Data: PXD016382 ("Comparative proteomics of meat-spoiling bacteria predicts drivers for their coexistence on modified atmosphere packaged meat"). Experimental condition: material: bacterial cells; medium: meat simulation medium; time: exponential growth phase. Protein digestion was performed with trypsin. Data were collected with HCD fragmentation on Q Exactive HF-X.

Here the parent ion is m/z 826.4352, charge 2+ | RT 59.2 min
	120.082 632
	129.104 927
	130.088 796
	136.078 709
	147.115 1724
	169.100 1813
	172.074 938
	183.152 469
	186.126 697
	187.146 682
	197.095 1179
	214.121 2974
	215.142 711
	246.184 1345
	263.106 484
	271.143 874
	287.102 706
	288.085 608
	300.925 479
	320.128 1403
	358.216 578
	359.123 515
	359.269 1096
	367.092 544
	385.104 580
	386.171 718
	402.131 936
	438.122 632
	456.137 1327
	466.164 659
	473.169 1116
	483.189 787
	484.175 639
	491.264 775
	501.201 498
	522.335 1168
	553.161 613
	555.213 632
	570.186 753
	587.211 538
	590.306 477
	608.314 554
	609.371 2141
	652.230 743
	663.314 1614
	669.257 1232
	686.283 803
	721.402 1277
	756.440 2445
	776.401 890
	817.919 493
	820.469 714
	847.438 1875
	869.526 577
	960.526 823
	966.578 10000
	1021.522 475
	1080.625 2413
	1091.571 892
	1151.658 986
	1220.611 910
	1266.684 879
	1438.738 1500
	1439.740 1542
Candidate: VNGDDANPIFSYLVK (confidence 0.99)
Elemental formula: C75H114N18O24
Theoretical neutral mass: 1650.8253 Da
Explained intensity: 68%
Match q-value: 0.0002
Protein match: Glutathione peroxidase (RAK27_12795, A0AAW9JW64)
Taxon: Carnobacterium maltaromaticum
Assignments: 966.578 [y8+], 214.121 [b2+], 756.440 [y6+], 1080.625 [y9+], 609.371 [y5+], 147.115 [y1+], 1439.740 [y13+ isotope], 1438.738 [y13+], 246.184 [y2+], 721.402 [int PIFSYL], 669.257 [b7-NH3+], 197.095 [b2-NH3+], 522.335 [y4+], 359.269 [y3+], 1151.658 [y10+], 172.074 [int NG], 402.131 [int NGDD], 129.104 [y1-H2O+], 1266.684 [y11+], 271.143 [b3+], 686.283 [b7+], 130.088 [y1-NH3+], 483.189 [b5-H2O+], 386.171 [b4+], 136.078 [Y immonium], 287.102 [int NGD], 186.126 [a2+], 484.175 [b5-NH3+], 120.082 [F immonium], 555.213 [b6-NH3+], 288.085 [int GDD], 358.216 [int PIF], 869.526 [y7+], 608.314 [int PIFSY], 359.123 [int GDDA], 501.201 [b5+], 817.919 [precursor-NH3++]